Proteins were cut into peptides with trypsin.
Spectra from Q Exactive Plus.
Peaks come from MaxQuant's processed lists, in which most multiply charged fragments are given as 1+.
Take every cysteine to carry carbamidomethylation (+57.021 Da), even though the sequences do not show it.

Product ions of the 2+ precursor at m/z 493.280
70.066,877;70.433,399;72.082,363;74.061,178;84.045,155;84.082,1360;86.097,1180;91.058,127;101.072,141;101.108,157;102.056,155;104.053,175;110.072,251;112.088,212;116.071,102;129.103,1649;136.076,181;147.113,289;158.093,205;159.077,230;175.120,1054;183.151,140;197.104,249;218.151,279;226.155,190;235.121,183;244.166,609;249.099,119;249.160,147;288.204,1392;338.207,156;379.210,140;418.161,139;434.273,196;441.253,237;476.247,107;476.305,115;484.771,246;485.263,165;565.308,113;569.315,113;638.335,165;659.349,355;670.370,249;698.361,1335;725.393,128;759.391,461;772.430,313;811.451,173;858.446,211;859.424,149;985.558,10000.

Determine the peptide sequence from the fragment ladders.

The precursor sits at m/z 493.280 with charge 2+, so the neutral mass is 984.545 Da.

y series (read from the C-terminus; start 19.018, water plus a proton):
y1 175.120: +156.102 = R
y2 288.204: +113.084 = L/I
y? 659.349: +371.145 = an unresolved gap
y? 772.430: +113.081 = L/I
Step from the final y ion to the whole peptide (MH+): 213.12 = possibly G + R, or N + V (order not shown)

The b series is read from the N-terminus and starts from a proton (1.007):
b? 441.253: +440.246 = an unresolved gap
b? 569.315: +128.062 = Q
b? 698.361: +129.046 = E
b? 811.451: +113.090 = L/I
MH+ less water exceeds the last b ion by 156.09, corresponding to R

Between the cleavages of b 441.253 and y 659.349, by the precursor mass: 114.04 = N

Together the steps give [213.12 Da]LNQELR, with each open stretch written as its mass. Each L may be isoleucine.

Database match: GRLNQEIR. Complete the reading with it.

213.12: GR, 213.123 by calculation
The whole peptide comes to 984.546 Da, against 984.545 measured.

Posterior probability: 99%
Ion assignments:
84.045: immonium E-H2O
86.097: immonium L/I
101.072: immonium Q
102.056: immonium E
112.088: immonium R-NH3
158.093: y1-NH3
175.120: y1
197.104: b2-NH3
288.204: y2
441.253: b4
484.771: precursor-NH3++
569.315: b5
659.349: y5
670.370: a6
698.361: b6
772.430: y6
811.451: b7
985.558: precursor